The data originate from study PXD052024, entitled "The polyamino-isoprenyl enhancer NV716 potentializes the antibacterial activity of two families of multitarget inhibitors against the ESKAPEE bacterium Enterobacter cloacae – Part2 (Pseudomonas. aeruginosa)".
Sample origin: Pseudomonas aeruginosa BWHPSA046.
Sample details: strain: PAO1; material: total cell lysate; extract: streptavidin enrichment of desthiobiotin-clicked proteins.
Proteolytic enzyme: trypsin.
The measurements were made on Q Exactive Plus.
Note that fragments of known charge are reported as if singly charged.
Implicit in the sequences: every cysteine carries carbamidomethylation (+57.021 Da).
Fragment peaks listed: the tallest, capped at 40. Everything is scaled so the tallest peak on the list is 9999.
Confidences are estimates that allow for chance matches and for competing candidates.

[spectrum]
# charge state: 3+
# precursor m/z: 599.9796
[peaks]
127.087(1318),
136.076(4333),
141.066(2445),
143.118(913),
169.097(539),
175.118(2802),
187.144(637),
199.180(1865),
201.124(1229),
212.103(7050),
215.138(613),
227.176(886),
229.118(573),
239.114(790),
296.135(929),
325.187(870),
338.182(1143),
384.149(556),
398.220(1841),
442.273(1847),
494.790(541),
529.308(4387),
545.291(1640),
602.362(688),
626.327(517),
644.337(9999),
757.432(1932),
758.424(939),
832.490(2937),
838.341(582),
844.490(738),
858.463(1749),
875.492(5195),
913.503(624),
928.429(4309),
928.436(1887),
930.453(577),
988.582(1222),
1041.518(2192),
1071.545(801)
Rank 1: LFHFPGGGDLIDSPGIR
Confidence in the match: 0.99
Other contenders: none
Formula: C83H124N22O23
Calculated monoisotopic mass: 1796.9210 Da
Mass error: -2.2 ppm
Backbone bonds with an ion: 8 of 16
Residues the ladder does not order: L1-H3, P5-D9, P14-I16
Assignments:
175.12: y1
199.18: int. LI-CO
201.12: int. DL-CO
212.10: int. PGG
227.18: int. LI
229.12: int. DL
384.15: int. PGGGD
398.22: b3
442.27: y4
529.31: y5
545.29: b4
626.33: y6-H2O
644.34: y6
757.43: y7
928.43: b9
1041.52: b10